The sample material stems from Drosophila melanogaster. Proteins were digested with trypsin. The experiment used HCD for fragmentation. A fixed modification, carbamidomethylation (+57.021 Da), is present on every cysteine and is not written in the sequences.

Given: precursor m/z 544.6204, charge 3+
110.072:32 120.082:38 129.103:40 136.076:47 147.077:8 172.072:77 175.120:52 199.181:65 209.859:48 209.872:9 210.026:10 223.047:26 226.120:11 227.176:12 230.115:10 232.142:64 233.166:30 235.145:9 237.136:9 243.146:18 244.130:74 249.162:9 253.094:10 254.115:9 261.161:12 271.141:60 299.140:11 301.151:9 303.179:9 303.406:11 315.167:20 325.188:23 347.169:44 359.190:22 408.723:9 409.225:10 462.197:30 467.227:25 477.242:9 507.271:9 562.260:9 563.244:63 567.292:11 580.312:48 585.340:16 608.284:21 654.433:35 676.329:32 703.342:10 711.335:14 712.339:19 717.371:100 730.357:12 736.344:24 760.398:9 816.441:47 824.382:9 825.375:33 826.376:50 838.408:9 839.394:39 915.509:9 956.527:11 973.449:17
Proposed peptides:
1. LIKDHSVYLTN(deam)DGR [99%]
Order taken from the database: K3-V7
What each peak is: 175.120 y1, 232.142 y2, 347.169 y3, 462.197 y4, 563.244 y5, 676.329 y6, 839.394 y7, 703.342 y12++, 227.176 b2, 956.527 b8, 199.181 a2, 110.072 immonium H, 136.076 immonium Y